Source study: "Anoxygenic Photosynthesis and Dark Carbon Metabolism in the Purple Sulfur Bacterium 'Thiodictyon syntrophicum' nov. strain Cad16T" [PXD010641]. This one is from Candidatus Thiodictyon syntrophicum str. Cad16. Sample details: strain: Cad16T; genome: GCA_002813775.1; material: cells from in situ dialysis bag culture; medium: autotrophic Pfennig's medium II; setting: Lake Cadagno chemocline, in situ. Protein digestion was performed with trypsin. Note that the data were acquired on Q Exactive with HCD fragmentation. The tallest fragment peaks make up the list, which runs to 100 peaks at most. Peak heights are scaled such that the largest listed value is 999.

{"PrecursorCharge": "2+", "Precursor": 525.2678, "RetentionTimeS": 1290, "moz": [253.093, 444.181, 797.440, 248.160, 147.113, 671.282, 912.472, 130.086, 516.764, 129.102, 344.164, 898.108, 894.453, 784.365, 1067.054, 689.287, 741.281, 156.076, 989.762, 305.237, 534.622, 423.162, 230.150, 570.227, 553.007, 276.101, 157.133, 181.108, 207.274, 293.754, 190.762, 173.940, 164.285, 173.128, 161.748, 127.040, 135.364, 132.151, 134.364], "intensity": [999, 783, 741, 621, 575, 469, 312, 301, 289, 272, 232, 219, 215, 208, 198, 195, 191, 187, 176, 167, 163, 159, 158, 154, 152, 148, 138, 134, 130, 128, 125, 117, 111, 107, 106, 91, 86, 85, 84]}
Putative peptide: HDSTFTLTK
Assignment confidence: 0.99
Other possibilities: n/a
Mods: none | Chemical formula: C46H72N12O16 | Mass error: +2.0 ppm | Share of listed intensity explained: 55% | Backbone bonds with an ion: 5 of 8 | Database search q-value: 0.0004 | Species: Candidatus Thiodictyon | Residues the ladder does not order: S3-T6
Ions assigned: 129.102 -> y1-H2O, 130.086 -> y1-NH3, 147.113 -> y1, 230.150 -> y2-H2O, 248.160 -> y2, 253.093 -> b2, 423.162 -> b4-H2O, 570.227 -> b5-H2O, 671.282 -> b6-H2O, 689.287 -> b6, 784.365 -> b7-H2O, 797.440 -> y7, 894.453 -> y8-H2O, 912.472 -> y8